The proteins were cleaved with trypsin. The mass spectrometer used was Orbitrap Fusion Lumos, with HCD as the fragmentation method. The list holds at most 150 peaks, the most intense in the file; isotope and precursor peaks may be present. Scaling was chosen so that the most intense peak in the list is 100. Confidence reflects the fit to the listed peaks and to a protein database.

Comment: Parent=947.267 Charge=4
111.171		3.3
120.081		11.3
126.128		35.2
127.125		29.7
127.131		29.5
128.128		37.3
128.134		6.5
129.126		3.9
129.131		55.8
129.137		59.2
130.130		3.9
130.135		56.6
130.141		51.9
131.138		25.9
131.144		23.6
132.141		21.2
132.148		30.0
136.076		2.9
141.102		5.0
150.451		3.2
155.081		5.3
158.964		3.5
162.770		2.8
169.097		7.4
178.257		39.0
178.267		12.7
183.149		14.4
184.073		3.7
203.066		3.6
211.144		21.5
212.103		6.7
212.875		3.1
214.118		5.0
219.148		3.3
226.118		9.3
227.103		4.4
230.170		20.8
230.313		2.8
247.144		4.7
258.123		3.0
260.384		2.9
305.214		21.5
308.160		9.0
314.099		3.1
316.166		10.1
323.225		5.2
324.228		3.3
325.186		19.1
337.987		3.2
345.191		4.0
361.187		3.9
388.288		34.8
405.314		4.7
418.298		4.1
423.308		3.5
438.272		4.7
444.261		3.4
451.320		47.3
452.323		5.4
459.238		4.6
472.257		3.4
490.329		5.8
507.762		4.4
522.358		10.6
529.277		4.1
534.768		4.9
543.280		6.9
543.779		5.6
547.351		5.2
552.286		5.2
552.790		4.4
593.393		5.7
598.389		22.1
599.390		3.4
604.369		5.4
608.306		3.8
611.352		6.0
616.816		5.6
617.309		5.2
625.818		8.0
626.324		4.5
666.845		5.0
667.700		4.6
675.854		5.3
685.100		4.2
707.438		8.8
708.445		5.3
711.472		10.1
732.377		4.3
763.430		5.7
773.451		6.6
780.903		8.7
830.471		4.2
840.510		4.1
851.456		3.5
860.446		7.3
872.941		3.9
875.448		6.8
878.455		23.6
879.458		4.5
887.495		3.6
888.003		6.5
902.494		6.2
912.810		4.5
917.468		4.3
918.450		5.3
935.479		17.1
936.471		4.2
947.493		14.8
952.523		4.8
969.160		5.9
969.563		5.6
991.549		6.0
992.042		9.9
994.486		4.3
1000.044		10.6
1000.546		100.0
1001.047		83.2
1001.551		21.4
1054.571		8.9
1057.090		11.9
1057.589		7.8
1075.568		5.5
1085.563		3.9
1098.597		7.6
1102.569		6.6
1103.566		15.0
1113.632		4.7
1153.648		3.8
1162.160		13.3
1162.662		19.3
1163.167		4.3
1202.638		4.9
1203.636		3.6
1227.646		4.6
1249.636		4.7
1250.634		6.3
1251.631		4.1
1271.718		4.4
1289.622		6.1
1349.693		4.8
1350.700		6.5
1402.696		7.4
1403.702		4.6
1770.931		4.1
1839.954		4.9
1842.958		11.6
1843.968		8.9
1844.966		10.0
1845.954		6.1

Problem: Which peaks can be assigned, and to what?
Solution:
mz,ion
1000.546,y11(2+)
1001.047,y11(2+) isotope
129.137,tag reporter
130.135,tag reporter
129.131,tag reporter
130.141,tag reporter
451.320,y1
128.128,tag reporter
126.128,tag reporter
132.148,tag reporter
127.125,tag reporter
127.131,tag reporter
131.138,tag reporter
131.144,tag reporter
878.455,b5
598.389,y2
211.144,internal PL
305.214,whole tag
1001.551,y11(2+) 2nd isotope
132.141,tag reporter
1162.662,y14(2+) isotope
325.186,internal NPL
935.479,b6
1103.566,b8
183.149,internal PL-CO
1162.160,y14(2+)
1057.090,y12(2+)
120.081,imm. F
711.472,y3
316.166,internal PAF
992.042,y11-NH3(2+)
226.118,internal GPA
780.903,b12(2+)
625.818,b9(2+)
1057.589,y12(2+) isotope
1098.597,y6
169.097,internal PA
860.446,b5-H2O
543.280,b8-H2O(2+)
212.103,internal NP
773.451,internal PENK[+304.2071]
128.134,tag reporter
888.003,y9(2+) isotope
1350.700,b10 isotope
1250.634,b9
902.494,internal PENK[+304.2071]E
991.549,y11-H2O(2+)
490.329,internal K[+304.2071]G
763.430,internal SENK[+304.2071]
543.779,b8-H2O(2+) isotope
969.563,y5
616.816,b9-H2O(2+)
1075.568,a8
452.323,y1 isotope
918.450,b6-NH3
155.081,internal GP
552.286,b8(2+)
617.309,b9-NH3(2+)
547.351,internal NK[+304.2071]
666.845,b10-NH3(2+)
141.102,internal PA-CO
214.118,internal VN
1349.693,b10
952.523,y5-NH3
1113.632,y13(2+)
247.144,internal FV
438.272,internal NPLI
459.238,b6-H2O(2+)
1227.646,y7
879.458,b5 isotope
626.324,b9(2+) isotope
507.762,b7-H2O(2+)
552.790,b8(2+) isotope
227.103,internal PE
1163.167,y14(2+) 2nd isotope
917.468,b6-H2O
732.377,b11(2+)
830.471,y8(2+)
529.277,internal PAFVN
1251.631,b9 isotope
840.510,y4
361.187,internal FVN
129.126,tag reporter
1085.563,b8-H2O
130.130,tag reporter
1153.648,y14-NH3(2+)
887.495,y9(2+)
203.066,b2
599.390,y2 isotope
324.228,internal PLI
219.148,internal FV-CO
314.099,b3-H2O

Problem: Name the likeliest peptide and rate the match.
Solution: DSENK[+304.2071]GPAFVNPLIPENK[+304.2071]EEEELFK[+304.2071] (prob. 0.99)

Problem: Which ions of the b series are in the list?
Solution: b2, b5, b6, b8, b9, b10, b11 and b12.

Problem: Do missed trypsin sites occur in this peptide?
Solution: After K5 and K18; 2 in total.

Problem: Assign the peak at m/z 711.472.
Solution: The ion y3 gives the peak at m/z 711.472; it corresponds to the last 3 residues (LFK), charge 1+.

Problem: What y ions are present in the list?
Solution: y1, y2, y3, y4, y5, y6, y7, y8, y9, y11, y12, y13 and y14.